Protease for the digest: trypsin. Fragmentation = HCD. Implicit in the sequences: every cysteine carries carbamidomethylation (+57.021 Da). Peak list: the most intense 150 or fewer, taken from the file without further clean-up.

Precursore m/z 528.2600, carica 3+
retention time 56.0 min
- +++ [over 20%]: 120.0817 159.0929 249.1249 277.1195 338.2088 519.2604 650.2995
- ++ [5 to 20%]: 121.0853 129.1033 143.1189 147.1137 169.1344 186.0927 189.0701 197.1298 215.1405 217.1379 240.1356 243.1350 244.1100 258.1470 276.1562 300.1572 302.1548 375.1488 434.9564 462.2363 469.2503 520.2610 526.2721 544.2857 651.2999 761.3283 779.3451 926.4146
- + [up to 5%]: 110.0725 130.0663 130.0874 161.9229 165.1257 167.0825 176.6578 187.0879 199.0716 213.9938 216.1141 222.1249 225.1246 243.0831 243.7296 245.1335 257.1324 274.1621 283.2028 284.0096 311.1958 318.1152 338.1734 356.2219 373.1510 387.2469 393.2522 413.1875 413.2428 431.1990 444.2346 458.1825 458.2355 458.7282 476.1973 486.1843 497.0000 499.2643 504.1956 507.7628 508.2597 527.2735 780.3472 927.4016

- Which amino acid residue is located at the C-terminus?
  Lysine (K).

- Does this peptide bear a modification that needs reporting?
  No, nothing to report.

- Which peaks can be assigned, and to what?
  - y1, 147.1137
- y2, 276.1562
- y3, 462.2363
- y4, 519.2604
- y5, 650.2995
- y6, 779.3451
- y7, 926.4146
- b2, 243.1350
- b3, 356.2219
- b5, 544.2857
- y1-H2O, 129.1033
- y1-NH3, 130.0874
- y2-H2O, 258.1470
- y2-NH3++, 130.0663
- y3-H2O, 444.2346
- y6-H2O, 761.3283
- b2-H2O, 225.1246
- b3-H2O, 338.2088
- b4-H2O, 469.2503
- b5-H2O, 526.2721
- a2, 215.1405
- int. MG, 189.0701
- int. GW-CO, 216.1141
- int. LM-CO, 217.1379
- int. GW, 244.1100
- int. LM, 245.1335
- int. FE-CO, 249.1249
- int. FE, 277.1195
- int. LMG, 302.1548
- int. EMG, 318.1152
- int. GWE, 373.1510
- int. MGW, 375.1488
- int. EMGW, 504.1956
- imm F, 120.0817
- imm W, 159.0929
- imm F M+1, 121.0853
- y4 M+1, 520.2610
- b5-H2O M+1, 527.2735
- y5 M+1, 651.2999
- y6 M+1, 780.3472

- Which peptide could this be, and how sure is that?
  * ELLMGIFEMGWEK - 0.90